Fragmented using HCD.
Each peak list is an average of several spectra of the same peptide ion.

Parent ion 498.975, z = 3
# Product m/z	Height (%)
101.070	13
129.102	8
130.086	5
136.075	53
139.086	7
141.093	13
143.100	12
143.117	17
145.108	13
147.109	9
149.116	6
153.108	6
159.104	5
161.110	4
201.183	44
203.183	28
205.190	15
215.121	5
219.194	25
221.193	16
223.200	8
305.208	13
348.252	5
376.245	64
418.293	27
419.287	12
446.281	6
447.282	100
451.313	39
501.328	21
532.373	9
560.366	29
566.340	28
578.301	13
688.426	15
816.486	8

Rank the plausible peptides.
(+304.21)-AALQAGIDK(+304.21)
Probability correct: 0.99

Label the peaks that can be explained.
m/z 451.313: y1+
m/z 566.340: y2+
m/z 376.245: b1+
m/z 447.282: b2+
m/z 560.366: b3+
m/z 688.426: b4+
m/z 816.486: b6+
m/z 348.252: a1+
m/z 419.287: a2+
m/z 532.373: a3+
m/z 101.070: imm Q
m/z 305.208: cleaved tag

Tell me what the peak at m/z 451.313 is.
You are looking at y1+ at m/z 451.313, which corresponds to the last residue (K), charge 1+.

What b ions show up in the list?
b1, b2, b3, b4 and b6.

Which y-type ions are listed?
y1 and y2.